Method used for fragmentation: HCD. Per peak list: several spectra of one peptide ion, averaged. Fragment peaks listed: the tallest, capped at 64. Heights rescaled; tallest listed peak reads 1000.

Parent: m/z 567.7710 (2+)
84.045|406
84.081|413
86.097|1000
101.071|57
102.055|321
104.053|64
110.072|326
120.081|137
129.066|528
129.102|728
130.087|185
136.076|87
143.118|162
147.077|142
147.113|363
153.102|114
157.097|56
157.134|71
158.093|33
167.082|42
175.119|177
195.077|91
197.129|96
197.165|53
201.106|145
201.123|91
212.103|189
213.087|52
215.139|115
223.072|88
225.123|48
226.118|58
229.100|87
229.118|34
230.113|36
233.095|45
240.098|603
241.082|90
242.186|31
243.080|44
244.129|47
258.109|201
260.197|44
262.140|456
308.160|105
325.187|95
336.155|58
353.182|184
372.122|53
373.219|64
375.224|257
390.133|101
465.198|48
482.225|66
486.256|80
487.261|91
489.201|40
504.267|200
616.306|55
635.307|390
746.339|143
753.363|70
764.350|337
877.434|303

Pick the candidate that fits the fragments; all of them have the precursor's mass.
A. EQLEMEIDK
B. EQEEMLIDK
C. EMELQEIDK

Choice A, EQLEMEIDK. The b and y ions that match come to 8 for A, 5 for B and 6 for C.

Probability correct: 0.99
Fragment assignments: imm(L/I) = 86.097, y1-H2O = 129.102, b2-H2O = 240.098, y2 = 262.140, imm(K-NH3) = 84.081, imm(E-H2O) = 84.045, y5 = 635.307, y1 = 147.113, y6 = 764.350, a1 = 102.055, y7 = 877.434, y3 = 375.224, b2 = 258.109, y4 = 504.267, y1-NH3 = 130.087, b3-H2O = 353.182, y6-H2O = 746.339, internal EME = 390.133, internal ID-CO = 201.123, b2-NH3 = 241.082, y4-H2O = 486.256, b4-H2O = 482.225, imm(M) = 104.053, imm(Q) = 101.071, internal EME-H2O = 372.122, y2-H2O = 244.129, internal MEID = 489.201, a2 = 230.113, internal ID = 229.118